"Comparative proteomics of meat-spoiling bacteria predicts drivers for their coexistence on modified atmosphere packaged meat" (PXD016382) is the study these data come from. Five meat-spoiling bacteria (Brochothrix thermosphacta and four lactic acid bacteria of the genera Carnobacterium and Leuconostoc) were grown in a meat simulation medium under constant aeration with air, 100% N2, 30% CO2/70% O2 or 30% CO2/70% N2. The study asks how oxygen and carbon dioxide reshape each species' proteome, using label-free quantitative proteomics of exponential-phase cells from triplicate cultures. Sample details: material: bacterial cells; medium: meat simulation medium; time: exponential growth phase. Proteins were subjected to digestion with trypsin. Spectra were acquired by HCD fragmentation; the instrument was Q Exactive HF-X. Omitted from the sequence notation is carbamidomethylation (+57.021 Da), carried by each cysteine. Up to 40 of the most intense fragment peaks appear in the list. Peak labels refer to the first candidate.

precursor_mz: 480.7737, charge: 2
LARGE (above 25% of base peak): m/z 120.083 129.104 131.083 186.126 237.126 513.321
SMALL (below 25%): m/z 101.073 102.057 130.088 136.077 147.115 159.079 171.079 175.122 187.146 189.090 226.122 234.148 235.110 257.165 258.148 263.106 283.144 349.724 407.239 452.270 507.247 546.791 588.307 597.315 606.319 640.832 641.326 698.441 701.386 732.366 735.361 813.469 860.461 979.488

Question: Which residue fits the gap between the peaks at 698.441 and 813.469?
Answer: A residue mass of 115.027, that of aspartate (D), matches the observed gap of 115.028.

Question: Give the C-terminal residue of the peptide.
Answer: R, that is, arginine.

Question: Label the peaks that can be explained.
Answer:
imm Q: 101.073
imm F: 120.083
y1: 175.122
a2: 235.110
y4 2+: 257.165
b2: 263.106
y6 2+: 349.724
y7 2+: 407.239
y4: 513.321
y6: 698.441
y7: 813.469

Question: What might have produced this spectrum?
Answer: {"FDGKPQLR": "95%"}

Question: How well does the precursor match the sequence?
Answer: A theoretical m/z of 480.7667 puts the error at +14.5 ppm.

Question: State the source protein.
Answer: PTS fructose transporter subunit IIB (RAK27_10705, A0AAW9JU79, Carnobacterium maltaromaticum), residues 73 to 80.

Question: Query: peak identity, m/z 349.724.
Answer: The peak at m/z 349.724 is the ion y6 2+, which here means the last 6 residues (GKPQLR), charge 2+.